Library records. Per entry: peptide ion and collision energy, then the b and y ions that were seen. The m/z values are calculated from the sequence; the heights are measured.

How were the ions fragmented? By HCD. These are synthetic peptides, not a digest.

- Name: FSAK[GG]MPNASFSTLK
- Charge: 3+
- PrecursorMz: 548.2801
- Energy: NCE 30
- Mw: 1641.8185
m/z,height [%],label
147.113,15,y1
235.108,40,b2
260.197,11,y2
274.645,3,b4++
306.145,3,b3
340.165,4,b5++
341.692,2,y6++
361.245,8,y3
388.692,2,b6++
434.232,2,y8++
445.713,3,b7++
448.277,27,y4
481.232,2,b8++
482.759,53,y9++
548.283,35,b4
595.345,48,y5
669.348,9,y11++
679.323,38,b5
682.377,83,y6
704.866,8,y12++
748.382,9,y13++
753.414,59,y7
776.376,2,b6
867.457,34,y8
890.419,3,b7
961.456,2,b8
964.510,100,y9
1095.550,26,y10

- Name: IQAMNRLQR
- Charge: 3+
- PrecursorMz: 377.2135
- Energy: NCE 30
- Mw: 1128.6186
m/z,height [%],label
175.119,29,y1
242.150,6,b2
286.685,1,y4++
303.178,6,y2
343.706,6,y5++
409.227,13,y6++
416.262,9,y3
444.745,100,y7++
508.775,87,y8++
714.372,5,b6

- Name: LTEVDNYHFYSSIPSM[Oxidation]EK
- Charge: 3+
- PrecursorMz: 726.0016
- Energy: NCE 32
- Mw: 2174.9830
m/z,height [%],label
147.113,7,y1
215.139,32,b2
276.155,6,y2
304.141,6,y5++
344.182,5,b3
423.191,5,y3
443.250,2,b4
510.223,7,y4
607.276,100,y5
671.311,9,y11++
672.320,4,b6
720.360,6,y6
752.842,2,y12++
807.392,6,y7
809.864,6,y13++
835.383,8,b7
867.377,10,y14++
894.424,12,y8
916.912,14,y15++
950.925,2,b16++
972.442,6,b8
981.433,15,y16++
1031.957,12,y17++
1057.487,14,y9
1204.555,12,y10
1341.614,6,y11
1456.638,3,b12

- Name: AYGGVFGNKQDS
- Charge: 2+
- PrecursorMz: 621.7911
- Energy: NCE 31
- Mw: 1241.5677
m/z,height [%],label
106.050,16,y1
221.077,22,y2
235.108,54,b2
292.129,18,b3
349.151,33,b4
398.185,4,y7++
448.219,18,b5
477.230,23,y4
586.273,8,y11++
591.273,20,y5
595.287,4,b6
648.295,60,y6
795.363,100,y7
894.447,17,b9
951.453,15,y9
1008.474,69,y10
1022.505,9,b10